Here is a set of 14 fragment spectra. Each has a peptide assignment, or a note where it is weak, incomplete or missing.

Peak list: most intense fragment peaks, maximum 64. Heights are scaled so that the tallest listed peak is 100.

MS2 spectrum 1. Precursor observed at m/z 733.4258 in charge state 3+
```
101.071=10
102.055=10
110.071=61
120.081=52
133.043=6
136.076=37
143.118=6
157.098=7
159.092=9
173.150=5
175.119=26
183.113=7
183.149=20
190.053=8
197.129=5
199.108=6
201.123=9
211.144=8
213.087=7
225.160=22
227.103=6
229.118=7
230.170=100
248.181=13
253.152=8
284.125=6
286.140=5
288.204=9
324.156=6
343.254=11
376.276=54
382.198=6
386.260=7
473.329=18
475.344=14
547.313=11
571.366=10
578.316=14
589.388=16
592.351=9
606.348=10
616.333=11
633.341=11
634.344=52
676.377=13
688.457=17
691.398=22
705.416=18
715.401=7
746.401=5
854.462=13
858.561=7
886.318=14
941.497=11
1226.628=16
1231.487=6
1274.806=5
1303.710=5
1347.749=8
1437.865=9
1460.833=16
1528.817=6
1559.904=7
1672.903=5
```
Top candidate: (+229.16)-YNALYSLDGLAVVNVK(+229.16) at M+1 - 99%
Molecular formula: C96[13C]8H167N21[15N]2O28; Calculated monoisotopic mass: 2196.2560 Da; Share of listed intensity explained: 34%; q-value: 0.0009; Neutral mass: 2197.256 Da (M+1 peak)
Ions assigned: 230.170 = tag ion, 376.276 = y1, 136.076 = immonium Y, 691.398 = b4, 688.457 = y4, 1226.628 = b9, 589.388 = y3, 578.316 = b3, 475.344 = y2, 854.462 = b5, 941.497 = b6, 858.561 = y6, 286.140 = int LDG

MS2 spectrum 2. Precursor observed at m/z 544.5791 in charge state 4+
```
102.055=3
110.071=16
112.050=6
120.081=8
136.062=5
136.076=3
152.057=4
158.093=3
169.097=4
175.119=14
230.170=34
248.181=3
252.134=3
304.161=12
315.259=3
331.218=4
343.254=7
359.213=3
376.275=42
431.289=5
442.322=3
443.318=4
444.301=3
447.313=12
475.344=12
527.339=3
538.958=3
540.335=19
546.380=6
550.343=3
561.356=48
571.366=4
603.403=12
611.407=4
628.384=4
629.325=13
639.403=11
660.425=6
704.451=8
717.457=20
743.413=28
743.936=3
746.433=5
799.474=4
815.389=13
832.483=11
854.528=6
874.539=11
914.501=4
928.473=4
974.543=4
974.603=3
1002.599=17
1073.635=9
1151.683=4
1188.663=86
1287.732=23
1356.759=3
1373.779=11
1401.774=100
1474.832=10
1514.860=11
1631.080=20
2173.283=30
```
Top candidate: (+229.16)-EASK(+229.16)QADVNLVNAK(+229.16) at M+1 - 90%
Molecular formula: C86[13C]12H167N22[15N]3O29; Calculated monoisotopic mass: 2173.2675 Da; Share of listed intensity explained: 53%; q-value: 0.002; Neutral mass: 2174.287 Da (M+1 peak)
Ions assigned: 1401.774 = b9, 1188.663 = b7, 561.356 = y3, 376.275 = y1, 230.170 = tag ion, 1287.732 = b8, 1002.599 = b5, 447.313 = y2, 1373.779 = a9, 1514.860 = b10, 874.539 = b4, 1073.635 = b6, 660.425 = y4, 331.218 = a1, 974.603 = a5, 359.213 = b1, 102.055 = immonium E

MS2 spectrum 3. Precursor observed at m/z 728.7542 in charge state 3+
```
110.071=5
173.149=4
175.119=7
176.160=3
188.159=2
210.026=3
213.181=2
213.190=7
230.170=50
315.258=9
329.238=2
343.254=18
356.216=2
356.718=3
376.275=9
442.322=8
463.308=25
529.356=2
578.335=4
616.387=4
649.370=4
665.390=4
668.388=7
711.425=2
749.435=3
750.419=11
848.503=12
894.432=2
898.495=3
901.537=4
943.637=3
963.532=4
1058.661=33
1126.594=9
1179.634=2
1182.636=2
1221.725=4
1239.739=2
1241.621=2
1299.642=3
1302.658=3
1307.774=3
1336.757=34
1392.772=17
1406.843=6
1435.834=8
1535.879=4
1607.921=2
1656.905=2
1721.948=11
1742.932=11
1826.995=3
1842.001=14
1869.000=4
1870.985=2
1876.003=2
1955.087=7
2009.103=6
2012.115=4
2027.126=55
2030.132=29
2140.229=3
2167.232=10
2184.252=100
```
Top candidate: (+229.16)-IVSGK(+229.16)DYNVTAN(+0.98)SK(+229.16) - 98%
Molecular formula: C88[13C]12H165N20[15N]3O30; Calculated monoisotopic mass: 2183.2406 Da; Precursor mass error: +0.1 ppm; Share of listed intensity explained: 54%; Neutral mass: 2183.241 Da
Ions assigned: 2184.252 = p, 230.170 = tag ion, 1058.661 = b6, 463.308 = y2, 343.254 = b1, 1842.001 = y13, 1721.948 = b12, 750.419 = y5, 1742.932 = y12, 376.275 = y1, 315.258 = a1, 1126.594 = y8, 442.322 = b2, 668.388 = b8²⁺, 649.370 = y4, 1221.725 = b7, 1535.879 = b10, 578.335 = y3, 963.532 = y7, 943.637 = b5, 1241.621 = y9, 529.356 = b3

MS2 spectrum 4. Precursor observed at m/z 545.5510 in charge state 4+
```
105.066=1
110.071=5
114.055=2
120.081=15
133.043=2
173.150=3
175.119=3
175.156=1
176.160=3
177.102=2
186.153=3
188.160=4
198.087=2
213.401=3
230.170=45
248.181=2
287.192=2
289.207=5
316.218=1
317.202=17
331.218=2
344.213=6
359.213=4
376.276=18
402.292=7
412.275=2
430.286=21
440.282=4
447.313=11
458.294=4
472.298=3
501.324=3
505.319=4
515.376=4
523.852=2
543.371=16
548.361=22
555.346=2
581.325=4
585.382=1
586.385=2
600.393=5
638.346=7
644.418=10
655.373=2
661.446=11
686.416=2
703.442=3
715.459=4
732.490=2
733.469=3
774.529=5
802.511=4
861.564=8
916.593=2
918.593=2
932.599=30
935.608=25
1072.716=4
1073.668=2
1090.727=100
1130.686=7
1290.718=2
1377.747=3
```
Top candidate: (+229.16)-GGPRGFSC(+57.02)GSAIVGGGK(+229.16)R at M+1 - 90%
Molecular formula: C87[13C]8H158N28[15N]2O26S; Calculated monoisotopic mass: 2177.1893 Da; Share of listed intensity explained: 19%; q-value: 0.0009; Neutral mass: 2178.175 Da (M+1 peak)
Ions assigned: 230.170 = tag ion, 120.081 = immonium F, 1130.686 = y10, 344.213 = b2, 802.511 = y6, 703.442 = y5, 175.119 = y1, 1377.747 = y12, 1290.718 = y11, 133.043 = immonium C(cam), 1073.668 = y9, 287.192 = b1, 686.416 = y5-NH3, 316.218 = a2

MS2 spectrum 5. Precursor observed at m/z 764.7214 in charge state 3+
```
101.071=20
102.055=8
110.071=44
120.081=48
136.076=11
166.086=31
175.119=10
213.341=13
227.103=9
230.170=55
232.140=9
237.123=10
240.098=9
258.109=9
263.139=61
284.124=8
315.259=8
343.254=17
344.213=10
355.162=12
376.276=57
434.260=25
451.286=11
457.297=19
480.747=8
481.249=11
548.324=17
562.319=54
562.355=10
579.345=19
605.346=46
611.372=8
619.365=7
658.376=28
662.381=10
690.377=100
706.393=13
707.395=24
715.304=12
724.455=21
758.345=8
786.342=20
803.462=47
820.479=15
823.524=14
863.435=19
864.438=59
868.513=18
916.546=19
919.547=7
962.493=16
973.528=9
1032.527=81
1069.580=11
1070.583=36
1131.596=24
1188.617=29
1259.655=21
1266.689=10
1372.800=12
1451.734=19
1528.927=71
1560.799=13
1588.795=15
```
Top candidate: (+229.16)-GFQQILAGEYDHLPEQAF - 99%
Molecular formula: C103[13C]4H155N24[15N]O31; Calculated monoisotopic mass: 2291.1425 Da; Precursor mass error: -0.1 ppm; Share of listed intensity explained: 37%; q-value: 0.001; Neutral mass: 2291.142 Da
Ions assigned: 690.377 = b4, 230.170 = tag ion, 562.319 = b3, 120.081 = immonium F, 803.462 = b5, 110.071 = immonium H, 166.086 = y1, 434.260 = b2, 101.071 = immonium Q, 1451.734 = b11, 916.546 = b6, 1588.795 = b12, 1560.799 = a12, 355.162 = int PEQ, 136.076 = immonium Y, 662.381 = a4, 237.123 = y2, 258.109 = int AGE, 240.098 = int AGE-H2O, 102.055 = immonium E

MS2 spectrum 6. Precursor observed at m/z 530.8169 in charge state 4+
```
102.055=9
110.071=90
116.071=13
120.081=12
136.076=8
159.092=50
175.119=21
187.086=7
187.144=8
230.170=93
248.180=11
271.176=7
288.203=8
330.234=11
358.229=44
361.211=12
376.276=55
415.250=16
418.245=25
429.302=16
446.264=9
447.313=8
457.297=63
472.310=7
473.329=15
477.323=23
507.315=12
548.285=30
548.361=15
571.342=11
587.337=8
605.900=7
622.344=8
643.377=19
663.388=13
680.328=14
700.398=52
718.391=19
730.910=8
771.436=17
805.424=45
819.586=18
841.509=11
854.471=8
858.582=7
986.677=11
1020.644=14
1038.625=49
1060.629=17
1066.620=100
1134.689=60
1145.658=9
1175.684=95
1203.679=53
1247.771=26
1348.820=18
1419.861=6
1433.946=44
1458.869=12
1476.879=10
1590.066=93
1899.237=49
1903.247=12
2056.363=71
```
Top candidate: (+229.16)-GAVWGATLNK(+229.16)DATK(+229.16) at M+1 - 99%
Molecular formula: C87[13C]12H162N21[15N]3O26; Calculated monoisotopic mass: 2118.2406 Da; Share of listed intensity explained: 37%; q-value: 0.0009; Neutral mass: 2119.238 Da (M+1 peak)
Ions assigned: 230.170 = tag ion, 457.297 = b3, 1134.689 = y6, 376.276 = y1, 700.398 = b5, 159.092 = immonium W, 358.229 = b2, 1247.771 = y7, 477.323 = y2, 643.377 = b4, 1348.820 = y8, 771.436 = b6, 429.302 = a3, 548.361 = y3, 1020.644 = y5, 663.388 = y4, 1458.869 = y10-H2O, 330.234 = a2, 1476.879 = y10, 587.337 = int NK(+229.16)D, 854.471 = b7-H2O, 1419.861 = y9

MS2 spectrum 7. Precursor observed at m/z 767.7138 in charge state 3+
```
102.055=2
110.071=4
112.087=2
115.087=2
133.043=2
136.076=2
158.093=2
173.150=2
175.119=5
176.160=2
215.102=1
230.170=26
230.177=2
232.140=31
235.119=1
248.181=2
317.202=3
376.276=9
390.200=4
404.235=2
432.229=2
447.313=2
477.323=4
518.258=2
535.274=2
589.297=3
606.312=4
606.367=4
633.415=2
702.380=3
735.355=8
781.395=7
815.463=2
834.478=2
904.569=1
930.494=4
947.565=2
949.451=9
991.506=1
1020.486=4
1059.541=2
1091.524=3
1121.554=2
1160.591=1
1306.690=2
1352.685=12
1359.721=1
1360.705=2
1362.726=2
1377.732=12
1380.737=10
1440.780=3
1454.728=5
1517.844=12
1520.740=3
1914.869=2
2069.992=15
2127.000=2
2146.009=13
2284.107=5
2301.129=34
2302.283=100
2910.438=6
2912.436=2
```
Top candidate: (+229.16)-SSMAEVDAAMAARPHSIDGR - 99%
Molecular formula: C91[13C]4H158N29[15N]O32S2; Calculated monoisotopic mass: 2300.1204 Da; Precursor mass error: -0.4 ppm; Share of listed intensity explained: 43%; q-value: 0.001; Neutral mass: 2300.120 Da
Ions assigned: 2301.129 = p, 232.140 = y2, 230.170 = tag ion, 2069.992 = b18, 1352.685 = y13, 949.451 = b7, 735.355 = b5, 781.395 = y7, 175.119 = y1, 110.071 = immonium H, 606.312 = b4, 1020.486 = b8, 1520.740 = b13, 317.202 = b1, 1091.524 = b9, 535.274 = b3, 2127.000 = b19, 158.093 = y1-NH3, 112.087 = immonium R-NH3, 404.235 = b2, 102.055 = immonium E, 991.506 = y9-NH3

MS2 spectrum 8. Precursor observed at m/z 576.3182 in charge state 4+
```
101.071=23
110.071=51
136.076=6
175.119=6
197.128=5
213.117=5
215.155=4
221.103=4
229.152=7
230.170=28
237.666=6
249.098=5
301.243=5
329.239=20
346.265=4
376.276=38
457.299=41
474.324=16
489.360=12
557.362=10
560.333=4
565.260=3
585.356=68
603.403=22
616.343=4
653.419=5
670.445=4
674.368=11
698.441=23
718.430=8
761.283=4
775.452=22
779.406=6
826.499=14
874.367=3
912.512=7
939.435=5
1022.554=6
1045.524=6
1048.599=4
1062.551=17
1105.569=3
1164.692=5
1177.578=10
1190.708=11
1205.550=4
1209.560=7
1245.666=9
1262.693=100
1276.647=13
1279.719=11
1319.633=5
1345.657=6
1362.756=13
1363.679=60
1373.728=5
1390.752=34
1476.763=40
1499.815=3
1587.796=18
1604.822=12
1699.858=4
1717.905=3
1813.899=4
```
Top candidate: (+229.16)-VQQLQISVDQHGDNLK(+229.16) with a sodium ion in place of a proton (+21.982 Da); the site is not settled - 90%
Neutral mass: 2301.244 Da
Ions assigned: 1262.693 = b9, 585.356 = b3, 1363.679 = y10, 110.071 = immonium H, 457.299 = b2, 1476.763 = y11, 376.276 = y1, 1390.752 = b10, 230.170 = tag ion, 101.071 = immonium Q, 698.441 = b4, 775.452 = y5, 603.403 = y3, 329.239 = b1, 1587.796 = y12-NH3, 826.499 = b5, 1362.756 = a10, 1276.647 = y9, 1604.822 = y12, 489.360 = y2, 557.362 = a3, 1177.578 = y8, 1245.666 = b9-NH3, 718.430 = y4, 912.512 = y6, 1345.657 = y10-H2O, 1022.554 = y7-H2O, 1373.728 = b10-NH3, 301.243 = a1, 670.445 = a4, 1699.858 = b13, 1813.899 = b14, 1717.905 = y13

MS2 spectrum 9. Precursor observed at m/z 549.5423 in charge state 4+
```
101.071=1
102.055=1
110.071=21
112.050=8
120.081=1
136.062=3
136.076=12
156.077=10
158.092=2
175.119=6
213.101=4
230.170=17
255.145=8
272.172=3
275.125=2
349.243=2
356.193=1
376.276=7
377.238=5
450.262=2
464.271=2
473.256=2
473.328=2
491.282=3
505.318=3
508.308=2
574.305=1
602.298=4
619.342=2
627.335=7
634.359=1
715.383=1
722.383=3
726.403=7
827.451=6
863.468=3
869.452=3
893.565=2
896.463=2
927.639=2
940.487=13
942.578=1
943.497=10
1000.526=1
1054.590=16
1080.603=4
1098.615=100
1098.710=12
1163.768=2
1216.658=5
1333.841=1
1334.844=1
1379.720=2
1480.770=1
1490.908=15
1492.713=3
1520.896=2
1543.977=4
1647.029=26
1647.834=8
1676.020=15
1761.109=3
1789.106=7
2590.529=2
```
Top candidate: (+229.16)-FNQTYQLAHGTAEEK(+229.16) - 90%
Molecular formula: C92[13C]8H153N23[15N]2O30; Calculated monoisotopic mass: 2194.1424 Da; Precursor mass error: -1.1 ppm; Share of listed intensity explained: 19%; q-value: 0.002; Neutral mass: 2194.140 Da
Ions assigned: 110.071 = immonium H, 230.170 = tag ion, 136.076 = immonium Y, 376.276 = y1, 377.238 = b1, 491.282 = b2, 863.468 = y6, 505.318 = y2, 619.342 = b3, 349.243 = a1, 101.071 = immonium Q, 1000.526 = y7, 634.359 = y3, 120.081 = immonium F, 102.055 = immonium E

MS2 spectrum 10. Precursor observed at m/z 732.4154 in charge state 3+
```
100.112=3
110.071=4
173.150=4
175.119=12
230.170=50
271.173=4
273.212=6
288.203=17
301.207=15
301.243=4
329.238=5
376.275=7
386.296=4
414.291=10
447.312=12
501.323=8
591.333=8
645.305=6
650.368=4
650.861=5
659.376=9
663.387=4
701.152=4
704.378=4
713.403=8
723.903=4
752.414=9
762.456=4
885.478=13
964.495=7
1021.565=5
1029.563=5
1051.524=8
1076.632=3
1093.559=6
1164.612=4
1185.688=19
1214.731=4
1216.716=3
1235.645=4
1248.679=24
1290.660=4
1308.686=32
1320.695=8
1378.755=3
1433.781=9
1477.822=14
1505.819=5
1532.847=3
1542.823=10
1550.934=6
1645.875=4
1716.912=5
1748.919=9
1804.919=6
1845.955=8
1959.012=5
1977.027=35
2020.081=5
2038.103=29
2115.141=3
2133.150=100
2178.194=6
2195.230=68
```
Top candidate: (+229.16)-GNEN(+0.98)GNFK(+229.16)IVTDAK(+229.16) - 45%; alternatively another sequence or form - 55%
Neutral mass: 2194.224 Da
Ions assigned: 2195.230 = p, 230.170 = tag ion, 447.312 = y2, 1748.919 = b12, 1433.781 = b9, 1320.695 = b8, 376.275 = y1, 645.305 = b4, 1550.934 = y10, 663.387 = y4, 762.456 = y5, 1532.847 = b10

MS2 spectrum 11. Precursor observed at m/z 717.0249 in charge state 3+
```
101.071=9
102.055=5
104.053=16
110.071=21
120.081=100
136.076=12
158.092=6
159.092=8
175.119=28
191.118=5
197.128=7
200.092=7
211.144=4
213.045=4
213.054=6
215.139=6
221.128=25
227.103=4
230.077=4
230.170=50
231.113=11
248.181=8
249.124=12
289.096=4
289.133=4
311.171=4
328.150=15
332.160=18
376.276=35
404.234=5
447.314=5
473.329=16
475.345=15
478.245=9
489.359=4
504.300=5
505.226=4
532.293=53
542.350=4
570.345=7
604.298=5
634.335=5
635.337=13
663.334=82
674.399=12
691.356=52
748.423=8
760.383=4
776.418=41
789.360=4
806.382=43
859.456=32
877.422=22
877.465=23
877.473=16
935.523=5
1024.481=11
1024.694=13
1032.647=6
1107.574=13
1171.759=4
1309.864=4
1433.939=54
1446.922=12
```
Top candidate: (+229.16)-SSQMITFTFAN(+0.98)GGVATMR - 99%
Molecular formula: C90[13C]4H150N23[15N]O29S2; Calculated monoisotopic mass: 2148.0547 Da; Precursor mass error: -0.8 ppm; Share of listed intensity explained: 67%; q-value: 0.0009; Neutral mass: 2148.053 Da
Ions assigned: 120.081 = immonium F, 663.334 = b4, 532.293 = b3, 691.356 = y7, 230.170 = tag ion, 806.382 = y8, 776.418 = b5, 859.456 = b6-H2O, 175.119 = y1, 221.128 = int TF-CO, 877.465 = b6, 877.422 = y9, 104.053 = immonium M, 1107.574 = b8-H2O, 635.337 = a4, 249.124 = int TF, 1024.481 = y10, 231.113 = y4-NH3²⁺, 478.245 = y4, 101.071 = immonium Q, 748.423 = a5, 197.128 = int IT-H2O, 158.092 = y1-NH3, 215.139 = int IT, 634.335 = y6, 504.300 = a3, 404.234 = b2, 230.077 = int N(+0.98)GG, 789.360 = y8-NH3, 289.133 = y2-NH3

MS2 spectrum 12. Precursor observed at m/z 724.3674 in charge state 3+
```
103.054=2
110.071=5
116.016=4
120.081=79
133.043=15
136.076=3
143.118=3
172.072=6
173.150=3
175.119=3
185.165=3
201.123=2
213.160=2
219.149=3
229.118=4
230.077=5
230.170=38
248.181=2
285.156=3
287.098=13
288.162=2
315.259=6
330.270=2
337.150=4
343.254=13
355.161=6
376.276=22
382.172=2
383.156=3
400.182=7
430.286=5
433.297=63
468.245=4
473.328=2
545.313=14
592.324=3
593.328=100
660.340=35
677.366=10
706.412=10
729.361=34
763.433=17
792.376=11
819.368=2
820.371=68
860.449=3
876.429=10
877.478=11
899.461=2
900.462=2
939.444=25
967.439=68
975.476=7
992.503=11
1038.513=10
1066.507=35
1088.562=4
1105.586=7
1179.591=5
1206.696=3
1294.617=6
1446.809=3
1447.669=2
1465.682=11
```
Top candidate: (+229.16)-ISDDC(+57.02)FVLDNGLC(+57.02)GK(+229.16) - 99%
Molecular formula: C87[13C]8H153N21[15N]2O30S2; Calculated monoisotopic mass: 2170.0804 Da; Precursor mass error: -0.0 ppm; Share of listed intensity explained: 86%; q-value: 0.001; Neutral mass: 2170.080 Da
Ions assigned: 593.328 = y3, 120.081 = immonium F, 967.439 = b6, 820.371 = b5, 433.297 = y2, 230.170 = tag ion, 1066.507 = b7, 660.340 = b4, 939.444 = a6, 376.276 = y1, 763.433 = y5, 133.043 = immonium C(cam), 545.313 = b3, 287.098 = int DNG, 343.254 = b1, 1465.682 = b11, 792.376 = a5, 992.503 = y7, 877.478 = y6, 1038.513 = a7, 706.412 = y4, 400.182 = int LDNG, 975.476 = y7-NH3, 1105.586 = y8, 172.072 = int NG, 1294.617 = b9, 315.259 = a1, 1179.591 = b8, 230.077 = int DN, 430.286 = b2, 1088.562 = y8-NH3, 229.118 = int LD, 860.449 = y6-NH3, 285.156 = int NGL, 185.165 = int VL-CO, 201.123 = int LD-CO, 213.160 = int VL, 1447.669 = b11-H2O

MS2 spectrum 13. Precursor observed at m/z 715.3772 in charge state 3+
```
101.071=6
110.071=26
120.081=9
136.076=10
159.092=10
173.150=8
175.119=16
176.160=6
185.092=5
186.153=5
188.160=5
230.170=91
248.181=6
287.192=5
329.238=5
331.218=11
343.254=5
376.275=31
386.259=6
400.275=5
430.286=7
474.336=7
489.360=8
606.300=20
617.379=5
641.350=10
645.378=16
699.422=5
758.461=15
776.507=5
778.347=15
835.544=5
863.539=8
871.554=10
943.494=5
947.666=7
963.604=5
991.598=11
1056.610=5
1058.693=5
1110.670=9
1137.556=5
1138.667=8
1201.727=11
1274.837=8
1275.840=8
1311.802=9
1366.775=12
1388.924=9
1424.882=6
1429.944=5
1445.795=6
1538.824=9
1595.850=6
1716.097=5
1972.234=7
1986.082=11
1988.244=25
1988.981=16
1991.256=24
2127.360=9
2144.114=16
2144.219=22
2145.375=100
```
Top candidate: (+229.16)-FK(+229.16)EQFLDGDGWTSR - 99%
Molecular formula: C92[13C]8H148N22[15N]2O28; Calculated monoisotopic mass: 2143.1104 Da; Precursor mass error: -0.3 ppm; Share of listed intensity explained: 33%; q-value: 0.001; Neutral mass: 2143.110 Da
Ions assigned: 230.170 = tag ion, 606.300 = y5, 2144.114 = p, 175.119 = y1, 778.347 = y7, 1366.775 = b7, 991.598 = b4, 159.092 = immonium W, 120.081 = immonium F, 1538.824 = b9, 1110.670 = a5, 1138.667 = b5, 863.539 = b3, 101.071 = immonium Q, 1595.850 = b10, 963.604 = a4, 835.544 = a3, 617.379 = b6-H2O²⁺

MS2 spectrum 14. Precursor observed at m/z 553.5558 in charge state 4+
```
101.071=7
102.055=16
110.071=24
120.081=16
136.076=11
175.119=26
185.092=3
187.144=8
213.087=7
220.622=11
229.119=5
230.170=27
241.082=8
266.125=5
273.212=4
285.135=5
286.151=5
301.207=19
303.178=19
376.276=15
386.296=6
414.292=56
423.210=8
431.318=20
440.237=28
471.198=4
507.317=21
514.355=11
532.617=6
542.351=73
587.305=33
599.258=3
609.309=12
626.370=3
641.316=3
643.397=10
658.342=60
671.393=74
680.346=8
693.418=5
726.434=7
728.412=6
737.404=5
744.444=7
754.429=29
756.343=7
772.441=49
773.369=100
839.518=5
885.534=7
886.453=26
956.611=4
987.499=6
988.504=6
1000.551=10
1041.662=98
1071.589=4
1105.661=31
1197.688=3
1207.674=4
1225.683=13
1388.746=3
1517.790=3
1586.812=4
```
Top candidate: (+229.16)-YTDATSK(+229.16)YESVMK(+229.16) at M+1 - 90%
Molecular formula: C90[13C]12H163N18[15N]3O30S; Calculated monoisotopic mass: 2209.1909 Da; Share of listed intensity explained: 13%; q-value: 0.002; Neutral mass: 2210.194 Da (M+1 peak)
Ions assigned: 230.170 = tag ion, 507.317 = y2, 102.055 = immonium E, 376.276 = y1, 1225.683 = b7, 609.309 = b3, 136.076 = immonium Y, 680.346 = b4, 737.404 = p³⁺, 693.418 = y4, 1586.812 = b10-H2O, 1207.674 = b7-H2O, 1197.688 = a7, 1388.746 = b8, 1517.790 = b9

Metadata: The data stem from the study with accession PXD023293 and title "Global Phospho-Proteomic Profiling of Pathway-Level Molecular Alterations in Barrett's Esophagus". Material from Homo sapiens was analysed. Cleaved with trypsin. Which instrument? Q Exactive HF-X. Charge deconvolution was applied to those fragments whose charge was readable.